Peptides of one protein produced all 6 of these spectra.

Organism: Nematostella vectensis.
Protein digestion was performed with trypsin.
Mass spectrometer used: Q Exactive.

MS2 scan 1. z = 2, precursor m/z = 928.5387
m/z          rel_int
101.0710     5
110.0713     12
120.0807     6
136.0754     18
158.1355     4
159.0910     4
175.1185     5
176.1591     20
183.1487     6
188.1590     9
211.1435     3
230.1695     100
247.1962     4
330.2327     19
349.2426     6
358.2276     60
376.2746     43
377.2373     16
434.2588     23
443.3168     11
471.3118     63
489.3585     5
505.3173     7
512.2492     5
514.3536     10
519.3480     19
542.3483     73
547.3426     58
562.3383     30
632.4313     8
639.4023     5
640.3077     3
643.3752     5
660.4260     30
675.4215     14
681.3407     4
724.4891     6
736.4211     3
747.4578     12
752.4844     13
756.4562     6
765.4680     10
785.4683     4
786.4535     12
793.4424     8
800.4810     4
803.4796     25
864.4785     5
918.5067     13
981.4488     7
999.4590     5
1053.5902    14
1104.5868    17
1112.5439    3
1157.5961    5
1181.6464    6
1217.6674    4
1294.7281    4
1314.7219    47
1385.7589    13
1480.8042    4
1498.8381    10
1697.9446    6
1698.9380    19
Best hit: (+229.16)-QLAPIWDQLGEK(+229.16), probability 99%
What each peak is:
Q immonium: 101.0710
W immonium: 159.0910
PI-CO internal: 183.1487
PI internal: 211.1435
cleaved tag: 230.1695
a1+: 330.2327
b1+: 358.2276
y1+: 376.2746
a2+: 443.3168
b2+: 471.3118
y2+: 505.3173
PIWD internal: 512.2492
a3+: 514.3536
b3+: 542.3483
y3+: 562.3383
b4+: 639.4023
PIWDQ internal: 640.3077
y4+: 675.4215
a5+: 724.4891
b5+: 752.4844
y5-H2O+: 785.4683
y5-NH3+: 786.4535
y5+: 803.4796
y6+: 918.5067
b7+: 1053.5902
y7+: 1104.5868
b8+: 1181.6464
y8+: 1217.6674
b9+: 1294.7281
y9+: 1314.7219
y10+: 1385.7589
b11+: 1480.8042
y11+: 1498.8381

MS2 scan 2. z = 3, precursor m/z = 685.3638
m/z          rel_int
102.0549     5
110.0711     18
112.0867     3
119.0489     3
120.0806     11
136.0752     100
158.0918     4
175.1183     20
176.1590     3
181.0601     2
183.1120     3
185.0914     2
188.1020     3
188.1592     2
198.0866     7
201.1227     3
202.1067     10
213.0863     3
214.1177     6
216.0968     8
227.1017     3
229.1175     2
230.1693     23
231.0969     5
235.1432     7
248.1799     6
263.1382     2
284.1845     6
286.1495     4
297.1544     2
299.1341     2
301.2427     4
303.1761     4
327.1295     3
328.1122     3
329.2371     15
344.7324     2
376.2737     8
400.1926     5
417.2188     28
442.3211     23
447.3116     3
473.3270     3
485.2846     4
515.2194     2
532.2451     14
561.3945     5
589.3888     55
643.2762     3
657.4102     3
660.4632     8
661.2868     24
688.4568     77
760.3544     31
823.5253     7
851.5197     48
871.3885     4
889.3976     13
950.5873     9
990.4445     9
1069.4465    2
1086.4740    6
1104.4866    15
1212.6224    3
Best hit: (+229.16)-VLFVYVNTEVEDNQR, probability 99%
What each peak is:
E immonium: 102.0549
R-NH3 immonium: 112.0867
F immonium: 120.0806
Y immonium: 136.0752
y1-NH3+: 158.0918
y1+: 175.1183
NT-CO internal: 188.1020
NT-H2O internal: 198.0866
EV-CO internal: 201.1227
TE-H2O internal: 213.0863
VN internal: 214.1177
NT internal: 216.0968
EV internal: 229.1175
cleaved tag: 230.1693
TE internal: 231.0969
VY-CO internal: 235.1432
VY internal: 263.1382
y2-NH3+: 286.1495
a1+: 301.2427
y2+: 303.1761
b1+: 329.2371
y3-NH3+: 400.1926
y3+: 417.2188
b2+: 442.3211
y4-NH3+: 515.2194
y4+: 532.2451
a3+: 561.3945
b3+: 589.3888
y5-H2O+: 643.2762
a4+: 660.4632
y5+: 661.2868
b4+: 688.4568
y6+: 760.3544
a5+: 823.5253
b5+: 851.5197
y7-H2O+: 871.3885
y7+: 889.3976
b6+: 950.5873
y8+: 990.4445
y9-H2O+: 1086.4740
y9+: 1104.4866

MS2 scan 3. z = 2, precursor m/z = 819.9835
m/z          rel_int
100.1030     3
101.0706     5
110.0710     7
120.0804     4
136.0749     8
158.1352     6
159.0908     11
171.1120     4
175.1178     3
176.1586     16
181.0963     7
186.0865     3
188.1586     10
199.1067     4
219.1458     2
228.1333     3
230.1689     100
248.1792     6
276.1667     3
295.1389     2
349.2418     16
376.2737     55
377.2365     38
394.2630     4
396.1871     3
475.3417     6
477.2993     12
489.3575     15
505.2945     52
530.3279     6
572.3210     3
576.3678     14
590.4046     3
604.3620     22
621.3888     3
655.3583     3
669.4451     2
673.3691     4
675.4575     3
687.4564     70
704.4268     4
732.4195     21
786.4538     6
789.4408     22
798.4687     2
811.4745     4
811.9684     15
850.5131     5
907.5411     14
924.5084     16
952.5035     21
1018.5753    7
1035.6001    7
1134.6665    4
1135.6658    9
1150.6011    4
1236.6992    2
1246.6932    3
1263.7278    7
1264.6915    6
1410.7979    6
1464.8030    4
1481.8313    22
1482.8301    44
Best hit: (+229.16)-FQVQGYPTIK(+229.16), probability 99%
What each peak is:
Q immonium: 101.0706
F immonium: 120.0804
Y immonium: 136.0749
PT-CO internal: 171.1120
PT-H2O internal: 181.0963
QG internal: 186.0865
PT internal: 199.1067
QV internal: 228.1333
cleaved tag: 230.1689
a1+: 349.2418
y1+: 376.2737
b1+: 377.2365
a2+: 477.2993
y2+: 489.3575
b2+: 505.2945
a3+: 576.3678
y3+: 590.4046
b3+: 604.3620
y4-H2O+: 669.4451
y4+: 687.4564
a4+: 704.4268
b4+: 732.4195
b5+: 789.4408
parent-NH3++: 811.4745
y5+: 850.5131
y6+: 907.5411
a6+: 924.5084
b6+: 952.5035
y7-NH3+: 1018.5753
y7+: 1035.6001
y8+: 1134.6665
b8+: 1150.6011

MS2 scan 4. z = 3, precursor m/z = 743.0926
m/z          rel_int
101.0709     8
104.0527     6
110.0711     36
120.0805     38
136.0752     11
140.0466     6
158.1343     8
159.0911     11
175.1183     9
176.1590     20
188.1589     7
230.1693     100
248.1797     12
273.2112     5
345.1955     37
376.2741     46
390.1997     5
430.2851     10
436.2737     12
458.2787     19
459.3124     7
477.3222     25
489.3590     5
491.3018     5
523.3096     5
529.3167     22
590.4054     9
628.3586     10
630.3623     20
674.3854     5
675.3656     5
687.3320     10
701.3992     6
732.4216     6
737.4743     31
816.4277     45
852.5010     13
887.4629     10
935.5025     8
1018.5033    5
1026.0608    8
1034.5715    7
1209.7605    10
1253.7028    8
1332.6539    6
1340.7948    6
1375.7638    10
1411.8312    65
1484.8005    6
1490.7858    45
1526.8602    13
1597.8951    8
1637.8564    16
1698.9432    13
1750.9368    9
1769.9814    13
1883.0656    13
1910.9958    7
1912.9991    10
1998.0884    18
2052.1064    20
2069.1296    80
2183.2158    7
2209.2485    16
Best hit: (+229.16)-DLATADAMK(+229.16)DFITK(+229.16), probability 99%
What each peak is:
M immonium: 104.0527
F immonium: 120.0805
cleaved tag: 230.1693
b1+: 345.1955
y1+: 376.2741
a2+: 430.2851
b2+: 458.2787
y2-H2O+: 459.3124
y2+: 477.3222
b3+: 529.3167
y3+: 590.4054
y13+++: 628.3586
b4+: 630.3623
DAMK(+229.16) internal: 675.3656
b5+: 701.3992
y4+: 737.4743
b6+: 816.4277
y5+: 852.5010
b7+: 887.4629
b8+: 1018.5033
y6+: 1209.7605
y7+: 1340.7948
b9+: 1375.7638
y8+: 1411.8312
b10+: 1490.7858
y9+: 1526.8602
y10+: 1597.8951
b11+: 1637.8564
y11+: 1698.9432
b12+: 1750.9368
y12+: 1769.9814
y13+: 1883.0656

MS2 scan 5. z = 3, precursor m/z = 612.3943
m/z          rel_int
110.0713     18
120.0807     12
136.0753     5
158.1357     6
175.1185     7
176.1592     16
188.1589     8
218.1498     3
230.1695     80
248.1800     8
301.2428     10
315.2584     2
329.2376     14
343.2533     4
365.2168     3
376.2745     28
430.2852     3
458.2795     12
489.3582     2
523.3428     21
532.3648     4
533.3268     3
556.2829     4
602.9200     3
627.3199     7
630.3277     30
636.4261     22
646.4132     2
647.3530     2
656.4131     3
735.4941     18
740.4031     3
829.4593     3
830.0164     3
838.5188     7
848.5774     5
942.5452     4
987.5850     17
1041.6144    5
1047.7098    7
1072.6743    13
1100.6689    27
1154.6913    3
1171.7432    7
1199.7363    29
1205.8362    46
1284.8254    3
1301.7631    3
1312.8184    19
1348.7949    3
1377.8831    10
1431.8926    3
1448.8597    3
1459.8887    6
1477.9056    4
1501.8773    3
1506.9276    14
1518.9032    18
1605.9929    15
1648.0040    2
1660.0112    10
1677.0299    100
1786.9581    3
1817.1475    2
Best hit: (+229.16)-VEGDK(+229.16)IVLFK(+229.16), probability 99%
What each peak is:
F immonium: 120.0807
cleaved tag: 230.1695
a1+: 301.2428
b1+: 329.2376
y1+: 376.2745
a2+: 430.2852
b2+: 458.2795
y2+: 523.3428
b4+: 630.3277
y3+: 636.4261
y4+: 735.4941
y5+: 848.5774
b5+: 987.5850
a6+: 1072.6743
b6+: 1100.6689
a7+: 1171.7432
b7+: 1199.7363
y6+: 1205.8362
a8+: 1284.8254
b8+: 1312.8184
y8+: 1377.8831
a9+: 1431.8926
b9+: 1459.8887
y9+: 1506.9276

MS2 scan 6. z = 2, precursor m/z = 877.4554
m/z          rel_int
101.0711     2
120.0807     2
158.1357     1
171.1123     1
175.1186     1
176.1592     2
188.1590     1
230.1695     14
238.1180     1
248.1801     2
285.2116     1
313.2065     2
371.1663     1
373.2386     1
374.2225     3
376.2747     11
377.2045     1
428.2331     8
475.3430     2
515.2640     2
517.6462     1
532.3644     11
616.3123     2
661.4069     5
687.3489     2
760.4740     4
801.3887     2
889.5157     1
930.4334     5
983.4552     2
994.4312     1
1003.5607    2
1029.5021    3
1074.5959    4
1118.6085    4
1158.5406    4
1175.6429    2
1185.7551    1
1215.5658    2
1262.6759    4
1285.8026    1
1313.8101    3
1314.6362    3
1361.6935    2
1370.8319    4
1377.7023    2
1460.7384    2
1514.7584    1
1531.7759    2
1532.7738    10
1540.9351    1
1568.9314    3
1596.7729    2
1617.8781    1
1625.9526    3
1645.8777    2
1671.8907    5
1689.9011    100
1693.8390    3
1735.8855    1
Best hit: (+229.16)-M(+15.99)DSTANEVEGVK(+229.16), probability 99%
What each peak is:
cleaved tag: 230.1695
y1+: 376.2747
b1+: 377.2045
b2-CH4SO+: 428.2331
y2+: 475.3430
b3-CH4SO+: 515.2640
y3+: 532.3644
b4-CH4SO+: 616.3123
y4+: 661.4069
b5-CH4SO+: 687.3489
y5+: 760.4740
b6-CH4SO+: 801.3887
y6+: 889.5157
b7-CH4SO+: 930.4334
b7+: 994.4312
y7+: 1003.5607
b8-CH4SO+: 1029.5021
y8+: 1074.5959
b9-CH4SO+: 1158.5406
y9+: 1175.6429
b10-CH4SO+: 1215.5658
y10+: 1262.6759
b11-CH4SO+: 1314.6362
y11+: 1377.7023

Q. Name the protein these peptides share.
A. Protein disulfide-isomerase (NEMVEDRAFT_v1g118540, A7SHH5).

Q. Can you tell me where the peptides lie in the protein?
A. FQVQGYPTIK (94-103), DLATADAMKDFITK (136-149), VEGDKIVLFK (194-203), VLFVYVNTEVEDNQR (282-296), QLAPIWDQLGEK (399-410), MDSTANEVEGVK (422-433).

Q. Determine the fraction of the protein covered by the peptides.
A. The covered part amounts to 73 of 481 residues (15%).